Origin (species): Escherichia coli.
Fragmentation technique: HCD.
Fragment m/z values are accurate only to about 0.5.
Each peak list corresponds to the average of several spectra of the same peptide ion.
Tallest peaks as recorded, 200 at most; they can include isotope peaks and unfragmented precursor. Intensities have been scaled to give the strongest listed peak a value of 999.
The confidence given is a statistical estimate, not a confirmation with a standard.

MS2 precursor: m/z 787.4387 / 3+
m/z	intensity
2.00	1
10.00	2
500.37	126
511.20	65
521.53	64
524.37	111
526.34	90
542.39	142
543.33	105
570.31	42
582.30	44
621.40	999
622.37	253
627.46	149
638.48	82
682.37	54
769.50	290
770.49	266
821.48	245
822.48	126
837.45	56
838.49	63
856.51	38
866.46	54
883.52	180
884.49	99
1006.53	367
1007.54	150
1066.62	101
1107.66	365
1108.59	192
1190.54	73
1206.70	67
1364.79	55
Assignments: y4 at 524.37, b6 or b11++ at 542.39, y5 at 621.40, y5 isotope at 622.37, b13++ or a7 at 627.46, b7-NH3 at 638.48, y7 at 821.48, y7 isotope at 822.48, b9-NH3 at 866.46, b9 at 883.52, b9 isotope at 884.49, y9 at 1006.53, y9 isotope at 1007.54, y10 at 1107.66, y10 isotope at 1108.59, y11 at 1206.70, y13 at 1364.79
Top candidate: AGVSNLLDILSAVTGQSIPEL[Label:13C(6)]EK
Est. probability: 99%
Monoisotopic mass: 2359.2942 Da | Bond coverage: 8 of 22 | Source protein: Tryptophan--tRNA ligase (trpS, P00954) | Protein positions: 241-263